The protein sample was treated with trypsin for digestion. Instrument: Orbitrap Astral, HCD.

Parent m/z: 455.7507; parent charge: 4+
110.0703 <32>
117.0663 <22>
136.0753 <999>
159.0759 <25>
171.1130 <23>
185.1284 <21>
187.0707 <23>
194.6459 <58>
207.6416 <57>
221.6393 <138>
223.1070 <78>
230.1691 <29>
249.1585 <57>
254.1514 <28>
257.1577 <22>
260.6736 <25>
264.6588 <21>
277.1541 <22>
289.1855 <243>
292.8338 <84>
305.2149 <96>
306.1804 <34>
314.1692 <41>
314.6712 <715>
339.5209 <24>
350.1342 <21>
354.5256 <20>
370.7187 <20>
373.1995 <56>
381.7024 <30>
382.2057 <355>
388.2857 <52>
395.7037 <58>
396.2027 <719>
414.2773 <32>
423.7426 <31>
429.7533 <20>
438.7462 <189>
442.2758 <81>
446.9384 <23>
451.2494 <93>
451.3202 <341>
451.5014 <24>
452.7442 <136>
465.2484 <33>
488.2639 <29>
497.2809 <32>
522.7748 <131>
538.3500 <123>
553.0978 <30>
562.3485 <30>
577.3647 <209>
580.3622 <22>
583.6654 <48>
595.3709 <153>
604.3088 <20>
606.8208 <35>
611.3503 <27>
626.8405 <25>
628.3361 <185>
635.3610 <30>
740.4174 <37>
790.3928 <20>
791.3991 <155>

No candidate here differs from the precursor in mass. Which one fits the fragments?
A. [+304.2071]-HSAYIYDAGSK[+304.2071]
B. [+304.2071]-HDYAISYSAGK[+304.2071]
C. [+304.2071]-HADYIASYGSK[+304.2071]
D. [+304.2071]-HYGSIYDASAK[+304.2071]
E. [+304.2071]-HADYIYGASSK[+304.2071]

C, namely [+304.2071]-HADYIASYGSK[+304.2071]. The number of matched b and y ions is 7 for A, 6 for B, 12 for C, 3 for D and 10 for E.

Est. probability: 0.99
What each peak is: 110.0703 H immonium, 136.0753 Y immonium, 159.0759 internal-AS, 185.1284 internal-IA, 187.0707 internal-AD, 221.6393 b_1++, 249.1585 internal-YI-CO, 257.1577 b_2++, 260.6736 y_2-H2O++, 277.1541 internal-YI, 289.1855 y_3-H2O++, 305.2149 cleaved tag, 314.6712 b_3++, 350.1342 internal-ADY, 370.7187 y_4-H2O++, 396.2027 b_4++, 414.2773 a_1, 442.2758 b_1, 451.2494 precursor-H2O++++, 451.3202 y_1, 451.5014 precursor-H2O++++ isotope, 452.7442 b_5++, 488.2639 b_6++, 522.7748 b_7-H2O++, 538.3500 y_2, 577.3647 y_3-H2O, 595.3709 y_3, 604.3088 b_8-H2O++, 628.3361 b_3, 740.4174 y_4-H2O, 791.3991 b_4